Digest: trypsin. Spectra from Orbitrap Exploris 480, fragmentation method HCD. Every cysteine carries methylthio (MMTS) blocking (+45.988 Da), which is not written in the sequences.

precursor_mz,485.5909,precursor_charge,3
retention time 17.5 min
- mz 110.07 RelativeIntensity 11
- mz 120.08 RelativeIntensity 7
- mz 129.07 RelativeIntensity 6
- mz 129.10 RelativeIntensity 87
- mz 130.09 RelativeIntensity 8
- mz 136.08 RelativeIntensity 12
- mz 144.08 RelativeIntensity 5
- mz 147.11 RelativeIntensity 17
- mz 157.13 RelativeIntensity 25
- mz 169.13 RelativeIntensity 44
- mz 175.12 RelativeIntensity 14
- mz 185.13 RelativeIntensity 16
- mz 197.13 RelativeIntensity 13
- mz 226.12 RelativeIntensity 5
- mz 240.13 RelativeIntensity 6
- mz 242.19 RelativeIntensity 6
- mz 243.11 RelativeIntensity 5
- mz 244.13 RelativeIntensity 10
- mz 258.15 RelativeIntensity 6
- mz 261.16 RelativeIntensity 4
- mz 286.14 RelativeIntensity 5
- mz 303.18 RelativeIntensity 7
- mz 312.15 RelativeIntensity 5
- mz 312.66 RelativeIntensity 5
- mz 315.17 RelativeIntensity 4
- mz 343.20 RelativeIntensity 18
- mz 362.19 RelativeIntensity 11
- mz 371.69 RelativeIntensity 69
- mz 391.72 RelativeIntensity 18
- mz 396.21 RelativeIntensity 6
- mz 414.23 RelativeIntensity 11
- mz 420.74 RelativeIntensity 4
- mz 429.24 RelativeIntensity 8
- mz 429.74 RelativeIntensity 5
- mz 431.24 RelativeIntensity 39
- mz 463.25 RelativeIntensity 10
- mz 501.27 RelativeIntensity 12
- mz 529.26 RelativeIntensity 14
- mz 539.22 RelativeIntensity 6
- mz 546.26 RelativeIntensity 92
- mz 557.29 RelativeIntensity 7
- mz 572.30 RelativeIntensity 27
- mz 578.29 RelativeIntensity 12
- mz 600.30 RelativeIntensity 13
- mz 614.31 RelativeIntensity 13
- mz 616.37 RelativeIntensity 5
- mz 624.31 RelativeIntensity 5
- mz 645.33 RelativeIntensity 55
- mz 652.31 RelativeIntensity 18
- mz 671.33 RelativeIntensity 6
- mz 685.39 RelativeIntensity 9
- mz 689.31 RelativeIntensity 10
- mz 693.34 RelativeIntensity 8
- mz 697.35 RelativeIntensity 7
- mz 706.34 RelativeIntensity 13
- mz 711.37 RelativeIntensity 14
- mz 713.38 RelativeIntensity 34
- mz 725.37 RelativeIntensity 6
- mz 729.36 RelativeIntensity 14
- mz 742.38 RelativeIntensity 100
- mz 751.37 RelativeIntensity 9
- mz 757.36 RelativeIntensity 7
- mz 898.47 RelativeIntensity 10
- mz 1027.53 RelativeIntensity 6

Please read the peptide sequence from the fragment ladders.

Precursor m/z 485.5909 at 3+ works out to 1453.751 Da neutral mass.

y ladder from the C-terminus, baseline water + proton = 19.018:
y1 175.12: +156.10 = R
y2 303.18: +128.06 = Q
y3 431.24: +128.06 = Q
y4 546.26: +115.02 = D
y5 645.33: +99.07 = V
y6 742.38: +97.05 = P
y? 898.47: +156.09 = a gap that may be R, or G + V (this step gives no order)
Spacing between the final y ion and MH+: 556.29 = an unresolved gap

b ions read from the N-terminal end; the starting point is a proton (1.007):
b2 185.13: +184.12 = a gap that may be A + L/I (this step gives no order)
b? 557.29: +372.16 = a mass that would fit W + W
b? 614.31: +57.02 = G
b? 713.38: +99.07 = V

Result: [gap 184.12][gap 372.16]GVPVDQQR, incomplete where a mass is shown.

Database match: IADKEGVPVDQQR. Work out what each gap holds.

Gap 184.12 -> IA (184.121)
Gap 372.16 -> DKE (372.164)
Its calculated mass is 1453.753 Da, and the precursor gives 1453.751.

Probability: 99%
Peak identities: 742.38 (y6) | 546.26 (y4) | 371.69 (y6++) | 645.33 (y5) | 169.13 (int(VP-CO)) | 431.24 (y3) | 713.38 (b7) | 157.13 (a2) | 185.13 (b2) | 175.12 (y1) | 614.31 (b6) | 197.13 (int(VP)) | 414.23 (int(KEGV)) | 898.47 (y8) | 244.13 (int(DK)) | 685.39 (a7) | 557.29 (b5) | 303.18 (y2) | 258.15 (int(KE)) | 240.13 (int(KE-H2O)) | 312.15 (int(PVD)) | 315.17 (int(ADK))